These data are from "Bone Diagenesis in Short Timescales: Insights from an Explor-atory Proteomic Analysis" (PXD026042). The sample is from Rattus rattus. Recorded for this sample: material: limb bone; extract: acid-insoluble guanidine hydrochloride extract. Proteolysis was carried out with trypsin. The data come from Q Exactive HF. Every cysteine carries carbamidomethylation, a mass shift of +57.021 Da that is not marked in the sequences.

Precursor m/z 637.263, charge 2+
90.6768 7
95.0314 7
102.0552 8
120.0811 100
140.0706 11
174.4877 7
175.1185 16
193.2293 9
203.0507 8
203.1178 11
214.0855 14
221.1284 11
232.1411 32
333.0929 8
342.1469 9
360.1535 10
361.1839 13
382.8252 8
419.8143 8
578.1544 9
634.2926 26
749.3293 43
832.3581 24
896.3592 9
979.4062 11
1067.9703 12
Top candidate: ETFM[Oxidation]DCLEGR
ID confidence: 0.99
Other candidates: none
Chemical formula: C51H80N14O20S2
Explained intensity: 65%
Bonds covered: 6 of 9
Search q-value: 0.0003
Protein match: Prothrombin (F2, P18292)
Residues: 99-108
Residues the ladder does not order: E1-F3, C6-L7
Assignments:
a1: 102.0552
imm. F: 120.0811
y1: 175.1185
y2: 232.1411
b3-H2O: 360.1535
y3: 361.1839
y5: 634.2926
y6: 749.3293
y7-CH4SO: 832.3581
y7: 896.3592